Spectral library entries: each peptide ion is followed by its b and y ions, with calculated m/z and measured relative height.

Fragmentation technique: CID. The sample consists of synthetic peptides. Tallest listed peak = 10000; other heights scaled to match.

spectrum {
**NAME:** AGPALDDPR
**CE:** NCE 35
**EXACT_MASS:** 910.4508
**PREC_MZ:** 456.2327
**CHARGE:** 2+
mz	RA	Annotation
175.119	300	y1
226.119	200	b3
272.172	10000	y2
297.156	600	b4
387.199	300	y3
392.203	5200	y7^2
410.240	1899	b5
420.714	400	y8^2
502.226	2200	y4
525.267	400	b6
615.310	1500	y5
640.294	7300	b7
686.347	300	y6
783.400	100	y7
}

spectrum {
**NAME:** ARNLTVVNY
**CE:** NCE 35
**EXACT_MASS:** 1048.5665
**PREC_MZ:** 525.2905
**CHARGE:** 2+
mz	RA	Annotation
182.081	1300	y1
228.146	100	b2
278.664	1600	b5^2
296.124	5601	y2
342.188	100	b3
377.732	1300	b7^2
395.193	3601	y3
434.754	3101	b8^2
455.272	800	b4
494.261	1801	y4
556.320	1500	b5
595.309	600	y5
655.389	6499	b6
754.457	10000	b7
822.436	100	y7
868.500	3301	b8
}

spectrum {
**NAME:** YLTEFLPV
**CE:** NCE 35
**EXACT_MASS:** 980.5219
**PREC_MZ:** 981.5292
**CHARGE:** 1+
mz	RA	Annotation
507.245	200	b4
604.334	200	y5
654.313	1300	b5
705.382	200	y6
767.397	10000	b6
864.450	900	b7
}

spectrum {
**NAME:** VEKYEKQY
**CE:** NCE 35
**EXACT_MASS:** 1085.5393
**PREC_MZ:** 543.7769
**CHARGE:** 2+
mz	RA	Annotation
182.081	845	y1
229.118	1409	b2
310.140	1409	y2
357.213	423	b3
389.211	282	b6^2
429.721	10000	y6^2
438.235	1127	y3
453.240	7886	b7^2
494.243	3381	y7^2
520.277	2534	b4
567.277	704	y4
649.319	1409	b5
730.341	5068	y5
777.414	2394	b6
858.436	3240	y6
905.473	845	b7
987.478	704	y7
}

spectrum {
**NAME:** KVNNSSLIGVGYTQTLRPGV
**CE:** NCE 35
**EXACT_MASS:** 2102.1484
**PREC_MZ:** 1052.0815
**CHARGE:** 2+
mz	RA	Annotation
428.262	600	y4
456.257	100	b4
541.346	300	y5
543.289	200	b5
630.321	200	b6
642.393	500	y6
743.405	900	b7
770.452	600	y7
838.454	400	b16^2
856.489	2800	b8
871.500	1400	y8
913.510	500	b9
916.505	5400	b17^2
988.034	500	y19^2
993.542	400	b19^2
1012.579	2500	b10
1034.563	2400	y9
1069.600	300	b11
1091.584	7202	y10
1190.653	1300	y11
1232.663	500	b12
1247.674	10000	y12
1333.711	200	b13
1360.758	3301	y13
1461.770	300	b14
1473.842	1000	y14
1560.874	900	y15
1562.817	200	b15
1647.906	600	y16
1675.901	500	b16
1761.949	400	y17
1832.002	100	b17
1875.992	200	y18
}